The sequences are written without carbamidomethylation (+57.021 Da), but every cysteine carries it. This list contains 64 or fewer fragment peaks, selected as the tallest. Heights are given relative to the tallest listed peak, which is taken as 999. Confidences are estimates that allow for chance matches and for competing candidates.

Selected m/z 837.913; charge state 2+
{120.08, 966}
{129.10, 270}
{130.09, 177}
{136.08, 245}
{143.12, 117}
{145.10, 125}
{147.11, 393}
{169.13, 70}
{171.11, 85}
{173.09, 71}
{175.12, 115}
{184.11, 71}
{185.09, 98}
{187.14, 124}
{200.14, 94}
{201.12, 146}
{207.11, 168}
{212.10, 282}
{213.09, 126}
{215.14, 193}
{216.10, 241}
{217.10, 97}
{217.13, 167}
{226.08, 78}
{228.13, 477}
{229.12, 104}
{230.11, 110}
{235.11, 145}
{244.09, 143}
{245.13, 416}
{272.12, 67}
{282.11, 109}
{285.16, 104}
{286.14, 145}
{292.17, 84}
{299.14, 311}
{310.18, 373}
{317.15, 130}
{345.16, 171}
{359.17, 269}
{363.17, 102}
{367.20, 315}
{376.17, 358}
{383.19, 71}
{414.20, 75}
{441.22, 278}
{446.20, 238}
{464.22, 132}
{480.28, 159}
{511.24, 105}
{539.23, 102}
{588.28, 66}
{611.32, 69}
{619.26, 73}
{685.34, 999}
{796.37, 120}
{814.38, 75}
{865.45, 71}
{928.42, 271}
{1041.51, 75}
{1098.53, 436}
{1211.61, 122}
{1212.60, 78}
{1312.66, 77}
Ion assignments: 120.08 = imm F, 129.10 = y1-H2O, 130.09 = y1-NH3, 136.08 = imm Y, 143.12 = int(LG-CO), 147.11 = y1, 171.11 = int(LG), 187.14 = int(TL-CO), 200.14 = int(IN-CO), 207.11 = a2, 212.10 = int(QT-H2O), 215.14 = int(TL), 216.10 = int(SQ), 217.10 = b2-H2O, 217.13 = int(PF-CO), 226.08 = int(NE-H2O), 228.13 = int(IN), 230.11 = int(QT), 235.11 = b2, 244.09 = int(NE), 245.13 = int(PF), 285.16 = int(GIN), 292.17 = y2-H2O, 299.14 = int(SQT-H2O), 310.18 = y2, 317.15 = int(SQT), 345.16 = b3-H2O, 363.17 = b3, 376.17 = int(PFM), 414.20 = int(GINE), 441.22 = y3, 446.20 = b4-H2O, 464.22 = b4, 539.23 = int(PFMY), 588.28 = y4, 685.34 = y5, 796.37 = y6-H2O, 814.38 = y6, 928.42 = y7, 1041.51 = y8, 1098.53 = y9, 1211.61 = y10, 1312.66 = y11
Candidate: FSQTLGINEPFMYK
Probability correct: 99%
Could also be: n/a
Mods: none; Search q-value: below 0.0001; Source protein: Alanine--tRNA ligase (alaS, P67010); Location: 314-327; Organism: Staphylococcus aureus; Precursor neutral mass: 1673.811 Da

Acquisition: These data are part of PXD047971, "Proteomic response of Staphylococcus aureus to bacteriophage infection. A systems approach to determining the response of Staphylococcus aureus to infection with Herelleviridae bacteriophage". The biological material was derived from Staphylococcus aureus. The study asks how a phage-resistant clinical Staphylococcus aureus strain of sequence type 239 responds to infection with a Herelleviridae phage. Exponential cultures were either infected with phage vB_SauM-515A1 at MOI 10 or left uninfected for 30 min, in three biological replicates, and analysed by proteomics alongside transcriptomics. Experimental condition: strain: SA191REV (sequence type 239); material: cells; medium: LB. Enzyme used for proteolysis: trypsin. Measured on Q Exactive HF.